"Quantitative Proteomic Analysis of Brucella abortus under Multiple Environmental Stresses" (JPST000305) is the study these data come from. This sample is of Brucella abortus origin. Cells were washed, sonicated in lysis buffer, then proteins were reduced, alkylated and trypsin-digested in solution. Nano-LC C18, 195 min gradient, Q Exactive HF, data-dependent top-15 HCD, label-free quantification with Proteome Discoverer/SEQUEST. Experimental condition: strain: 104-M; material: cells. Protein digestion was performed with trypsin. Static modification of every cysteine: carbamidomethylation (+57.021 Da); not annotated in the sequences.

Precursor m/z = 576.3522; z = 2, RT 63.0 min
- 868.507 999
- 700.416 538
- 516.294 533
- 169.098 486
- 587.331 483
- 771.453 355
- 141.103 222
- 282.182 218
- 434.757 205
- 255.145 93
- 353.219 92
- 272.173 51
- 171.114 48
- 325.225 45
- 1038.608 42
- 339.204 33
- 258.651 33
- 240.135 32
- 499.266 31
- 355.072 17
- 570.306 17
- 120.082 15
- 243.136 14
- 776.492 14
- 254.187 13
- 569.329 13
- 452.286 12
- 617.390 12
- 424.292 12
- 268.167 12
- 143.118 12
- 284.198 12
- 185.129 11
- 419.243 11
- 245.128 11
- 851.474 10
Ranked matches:
1. LGIPAIAPFPR (0.99)
PTMs: none
Chemical formula: C56H90N14O12
Theoretical neutral mass: 1150.6863 Da
Protein: Delta-aminolevulinic acid dehydratase (hemB, Q57DZ2)
Species: Brucella abortus
Precursor neutral mass: 1150.690 Da
Fragment annotation: immonium F at 120.08; internal PA-CO at 141.10; a2 at 143.12; internal PA at 169.10; b2 at 171.11; internal AI at 185.13; internal PF at 245.13; y2-NH3 at 255.15; internal GIP at 268.17; y2 at 272.17; internal IPA at 282.18; b3 at 284.20; internal GIPA at 339.20; internal PAIA at 353.22; y3 at 419.24; a5 at 424.29; y8^2+ at 434.76; b5 at 452.29; y4-NH3 at 499.27; y4 at 516.29; y5-NH3 at 570.31; y5 at 587.33; y6 at 700.42; y7 at 771.45; y8-NH3 at 851.47; y8 at 868.51; y10 at 1038.61